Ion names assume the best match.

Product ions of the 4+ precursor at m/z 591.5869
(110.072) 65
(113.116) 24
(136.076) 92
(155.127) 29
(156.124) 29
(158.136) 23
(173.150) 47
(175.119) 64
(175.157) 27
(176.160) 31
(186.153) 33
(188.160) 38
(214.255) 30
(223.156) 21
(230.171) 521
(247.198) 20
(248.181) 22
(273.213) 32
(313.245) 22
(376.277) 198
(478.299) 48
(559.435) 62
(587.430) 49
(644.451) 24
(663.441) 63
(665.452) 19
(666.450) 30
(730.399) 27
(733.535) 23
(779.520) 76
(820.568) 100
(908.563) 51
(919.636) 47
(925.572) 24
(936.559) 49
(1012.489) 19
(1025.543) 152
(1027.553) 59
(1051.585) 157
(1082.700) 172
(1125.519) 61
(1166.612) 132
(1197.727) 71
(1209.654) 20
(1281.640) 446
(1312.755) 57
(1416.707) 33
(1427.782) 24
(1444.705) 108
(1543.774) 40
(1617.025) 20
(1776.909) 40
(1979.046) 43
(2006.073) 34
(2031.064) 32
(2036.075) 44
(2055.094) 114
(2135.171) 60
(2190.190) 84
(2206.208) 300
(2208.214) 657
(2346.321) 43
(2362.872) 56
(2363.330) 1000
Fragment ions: 376.277 -> y1, 733.535 -> y2, 820.568 -> y3, 919.636 -> y4, 1082.700 -> y5, 1197.727 -> y6, 1312.755 -> y7, 1427.782 -> y8, 1776.909 -> y11, 587.430 -> b1, 644.451 -> b2, 936.559 -> b4, 1051.585 -> b5, 1166.612 -> b6, 1281.640 -> b7, 1444.705 -> b8, 1543.774 -> b9, 559.435 -> a1, 779.520 -> a3, 908.563 -> a4, 1416.707 -> a8, 2363.330 -> parent, 136.076 -> Y immonium, 230.171 -> tag ion
Rank 1: [TMT6plex]-K[TMT6plex]GYEDDDYVSK[TMT6plex]K[TMT6plex] (0.99)
Modifications: a TMT 6/10/11-plex tag on the N-terminus, a TMT 6/10/11-plex tag on K1, a TMT 6/10/11-plex tag on K11 and a TMT 6/10/11-plex tag on K12
Theoretical neutral mass: 2362.3192 Da
Intensity explained: 58%
Cleavages seen: 10 of 11
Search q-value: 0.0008
Protein: Cyclin-H (CCNH, P51946)
Organism: Homo sapiens
Precursor neutral mass: 2362.318 Da

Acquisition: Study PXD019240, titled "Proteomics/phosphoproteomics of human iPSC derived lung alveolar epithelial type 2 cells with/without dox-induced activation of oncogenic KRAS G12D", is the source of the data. Sample: Homo sapiens. Sample details: strain: iPSC line with NKX2-1 GFP and SFTPC tdTomato reporters; material: iPSC-derived alveolar epithelial type 2 cells; genotype: doxycycline-inducible KRAS G12D in AAVS1; extract: whole proteome; tmt mix: doxycycline vs vehicle. Proteins were digested with trypsin. Data acquired on Q Exactive HF-X. Fragments with a clear isotope pattern were recalculated as singly charged ions.